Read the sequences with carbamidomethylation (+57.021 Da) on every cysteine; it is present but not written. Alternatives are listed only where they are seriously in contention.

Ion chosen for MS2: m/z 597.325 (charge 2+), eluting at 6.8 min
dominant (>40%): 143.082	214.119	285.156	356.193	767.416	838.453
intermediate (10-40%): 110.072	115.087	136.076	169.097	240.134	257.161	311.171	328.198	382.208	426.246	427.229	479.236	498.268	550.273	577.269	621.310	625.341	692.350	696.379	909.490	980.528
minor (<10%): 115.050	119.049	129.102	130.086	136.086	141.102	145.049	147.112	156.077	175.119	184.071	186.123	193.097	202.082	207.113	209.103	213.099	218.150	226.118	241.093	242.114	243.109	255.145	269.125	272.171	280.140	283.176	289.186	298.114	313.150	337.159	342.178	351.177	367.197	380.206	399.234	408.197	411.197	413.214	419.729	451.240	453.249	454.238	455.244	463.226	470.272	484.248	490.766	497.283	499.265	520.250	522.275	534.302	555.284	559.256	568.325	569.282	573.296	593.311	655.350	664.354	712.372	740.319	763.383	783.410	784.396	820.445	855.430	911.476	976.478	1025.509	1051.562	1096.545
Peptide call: AAAAAAAAGAAHAAK
Reliability: confident, 99%
Chemical formula: C50H84N18O16
Theoretical neutral mass: 1192.6313 Da
Backbone bonds with an ion: 13 of 14
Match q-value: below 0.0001
Protein match: Uncharacterized protein (CHLRE_12g536550v5, A8IVI0)
Location: 230-244
Measured neutral mass: 1192.635 Da
Order not shown by the fragments: none
Peak identities: 110.07 Imm-H, 115.09 a2, 129.10 y1-H2O, 130.09 y1-NH3, 143.08 b2, 147.11 y1, 186.12 a3, 209.10 int. AH, 214.12 b3, 218.15 y2, 257.16 a4, 280.14 int. AAH, 285.16 b4, 289.19 y3, 328.20 a5, 337.16 int. GAAH, 351.18 int. AAHA, 356.19 b5, 399.23 a6, 419.73 y10^2, 426.25 y4, 427.23 b6, 455.24 y11^2, 470.27 a7, 490.77 y12^2, 497.28 y5, 498.27 b7, 568.33 y6, 625.34 y7, 696.38 y8, 767.42 y9, 838.45 y10, 909.49 y11, 980.53 y12, 1051.56 y13

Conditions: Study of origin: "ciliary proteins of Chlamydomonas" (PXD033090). Origin (species): Chlamydomonas reinhardtii. The sample: strain: 21gr (CC-1690, mt+); genotype: wild type; material: cilia. Digestion protease: trypsin. The instrument was Q Exactive HF, and the fragmentation method was HCD.